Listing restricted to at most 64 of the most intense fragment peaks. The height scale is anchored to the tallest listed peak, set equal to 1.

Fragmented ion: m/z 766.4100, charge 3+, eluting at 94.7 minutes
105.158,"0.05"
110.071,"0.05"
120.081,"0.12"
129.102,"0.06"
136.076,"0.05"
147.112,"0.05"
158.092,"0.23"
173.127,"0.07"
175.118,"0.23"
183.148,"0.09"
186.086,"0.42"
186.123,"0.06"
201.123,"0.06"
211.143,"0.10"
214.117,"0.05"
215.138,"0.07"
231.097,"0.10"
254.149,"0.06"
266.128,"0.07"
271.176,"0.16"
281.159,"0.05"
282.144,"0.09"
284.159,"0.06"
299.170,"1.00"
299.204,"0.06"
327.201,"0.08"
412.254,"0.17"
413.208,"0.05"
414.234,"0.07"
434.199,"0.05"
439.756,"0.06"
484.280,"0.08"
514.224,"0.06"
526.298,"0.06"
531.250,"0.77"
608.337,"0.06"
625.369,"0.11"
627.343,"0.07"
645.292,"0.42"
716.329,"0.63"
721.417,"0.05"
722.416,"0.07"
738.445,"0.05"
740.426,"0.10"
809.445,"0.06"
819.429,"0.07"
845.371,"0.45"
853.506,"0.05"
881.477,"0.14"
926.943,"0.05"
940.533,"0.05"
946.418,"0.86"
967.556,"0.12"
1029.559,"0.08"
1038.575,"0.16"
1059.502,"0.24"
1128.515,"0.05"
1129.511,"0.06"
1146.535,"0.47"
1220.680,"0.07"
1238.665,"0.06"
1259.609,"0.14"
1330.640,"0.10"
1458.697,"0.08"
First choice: NALLGGVLTGAALSLTEANPGSDR (confidence 99%)
Monoisotopic mass: 2296.2023 Da
Precursor error: +2.6 ppm
Explained intensity: 77%
Bond coverage: 17 of 23
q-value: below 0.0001
Observed mass: 2296.208 Da
Order not fixed by the main ion series: N1-A2, T9-A11, G21-D23
Ion assignments: 299.170 [b3], 946.418 [y9], 531.250 [y5], 716.329 [y7], 1146.535 [y11], 845.371 [y8], 186.086 [b2], 645.292 [y6], 1059.502 [y10], 175.118 [y1], 158.092 [a2], 412.254 [b4], 271.176 [a3], 1259.609 [y12], 967.556 [b11], 625.369 [b7], 231.097 [internal-TE], 282.144 [b3-NH3], 327.201 [internal-LGGV], 215.138 [internal-LT], 266.128 [y5^2], 173.127 [internal-LS-CO], 1129.511 [y11-NH3], 201.123 [internal-LS], 526.298 [b6], 514.224 [y5-NH3], 608.337 [b7-NH3], 721.417 [b8-NH3], 434.199 [y4], 281.159 [b3-H2O], 214.117 [internal-GGV], 738.445 [b8], 1128.515 [y11-H2O]

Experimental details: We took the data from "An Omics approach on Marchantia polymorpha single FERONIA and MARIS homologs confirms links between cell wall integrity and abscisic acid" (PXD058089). The sample material stems from Marchantia polymorpha. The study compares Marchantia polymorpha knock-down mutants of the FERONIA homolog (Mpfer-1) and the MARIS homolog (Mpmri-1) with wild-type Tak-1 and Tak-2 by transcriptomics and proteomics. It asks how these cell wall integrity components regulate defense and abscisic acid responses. Conditions of this sample: run type: fraction series; material: thallus with rhizoids; pooled conditions: Tak-1, Tak-2, Mpfer-1, Mpmri-1; extract: strong cation exchange fractionation; fraction: SCX fraction 8. Proteolytic enzyme: trypsin. The peptide ions were fragmented by HCD; the mass spectrometer was Q Exactive Plus.